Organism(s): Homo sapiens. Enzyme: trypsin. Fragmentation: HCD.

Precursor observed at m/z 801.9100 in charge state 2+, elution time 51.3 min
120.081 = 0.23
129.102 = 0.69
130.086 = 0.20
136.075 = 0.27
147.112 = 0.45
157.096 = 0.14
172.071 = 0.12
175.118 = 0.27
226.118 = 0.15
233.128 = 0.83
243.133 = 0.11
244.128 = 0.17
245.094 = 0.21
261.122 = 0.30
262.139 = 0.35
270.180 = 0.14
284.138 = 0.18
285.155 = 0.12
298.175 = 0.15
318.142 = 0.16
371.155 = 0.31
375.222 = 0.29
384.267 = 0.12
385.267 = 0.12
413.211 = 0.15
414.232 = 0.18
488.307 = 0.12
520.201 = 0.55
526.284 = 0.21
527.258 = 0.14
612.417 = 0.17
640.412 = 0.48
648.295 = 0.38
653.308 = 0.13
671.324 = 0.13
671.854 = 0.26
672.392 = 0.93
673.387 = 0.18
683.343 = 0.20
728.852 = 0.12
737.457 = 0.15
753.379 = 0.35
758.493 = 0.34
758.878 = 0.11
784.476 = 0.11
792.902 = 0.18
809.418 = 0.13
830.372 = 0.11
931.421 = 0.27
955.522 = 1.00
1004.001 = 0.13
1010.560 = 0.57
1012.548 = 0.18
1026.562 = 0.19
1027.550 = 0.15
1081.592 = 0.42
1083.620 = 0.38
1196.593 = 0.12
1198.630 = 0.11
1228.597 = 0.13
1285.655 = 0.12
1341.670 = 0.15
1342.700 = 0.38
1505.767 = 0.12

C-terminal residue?
Lysine (K).

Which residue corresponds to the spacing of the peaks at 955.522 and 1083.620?
The spacing comes out at 128.098. That corresponds to lysine (K), residue mass 128.095.

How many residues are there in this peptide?
14 residues.

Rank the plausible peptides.
PYGSDKPWPSLLDK (almost certain)

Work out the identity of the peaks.
y8 955.522; y6 672.392; a2 233.128; y1-H2O 129.102; b5 520.201; y1 147.112; y9 1083.620; y12 1342.700; b6 648.295; y2 262.139; y13 2+ 753.379; b2 261.122; y3 375.222; imm Y 136.075; b8 931.421; y12 2+ 671.854; int(PSLLD) 526.284; y1-NH3 130.086; int(PW) 284.138; prec-H2O 2+ 792.902; y2-H2O 244.128; b3 318.142; b12 1341.670; int(PSL) 298.175; int(DKPW) 527.258; b11 1228.597; y13 1505.767; y11 1285.655; y4 488.307; b13 2+ 728.852; y10 1198.630